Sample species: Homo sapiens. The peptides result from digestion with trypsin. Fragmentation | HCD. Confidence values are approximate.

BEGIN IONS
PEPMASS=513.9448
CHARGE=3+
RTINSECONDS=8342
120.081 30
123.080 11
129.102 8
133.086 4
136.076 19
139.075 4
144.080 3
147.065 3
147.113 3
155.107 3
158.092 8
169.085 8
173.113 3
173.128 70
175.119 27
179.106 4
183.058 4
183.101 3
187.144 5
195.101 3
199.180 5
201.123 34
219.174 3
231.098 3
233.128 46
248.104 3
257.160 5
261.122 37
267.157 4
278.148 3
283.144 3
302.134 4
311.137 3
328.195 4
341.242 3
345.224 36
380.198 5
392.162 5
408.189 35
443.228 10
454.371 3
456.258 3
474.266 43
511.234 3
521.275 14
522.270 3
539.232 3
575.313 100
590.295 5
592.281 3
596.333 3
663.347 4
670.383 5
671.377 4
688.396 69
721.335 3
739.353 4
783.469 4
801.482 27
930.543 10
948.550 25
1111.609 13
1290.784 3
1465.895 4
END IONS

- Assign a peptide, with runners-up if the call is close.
    SLMPYFLLTQ(deam)AVR (confident, 99%)

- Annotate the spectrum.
  y1 175.119 | y3 345.224 | y3^2+ 173.113 | y4 474.266 | y5 575.313 | y6 688.396 | y7 801.482 | y8 948.550 | y9 1111.609 | b2 201.123 | b5 592.281 | b6 739.353 | y1-17 158.092 | y2-17 257.160 | y3-17 328.195 | y4-18 456.258 | y6-18 670.383 | y6-17 671.377 | y7-18 783.469 | y8-18 930.543 | b6-18 721.335 | a2 173.128 | int TQ(deam) 231.098 | int PY-28 233.128 | int PY 261.122 | int YF-28 283.144 | int TQ(deam)A 302.134 | int YF 311.137 | int MPY 392.162 | int PYF 408.189 | int PYFL 521.275 | int MPYF 539.232 | F immonium 120.081 | Y immonium 136.076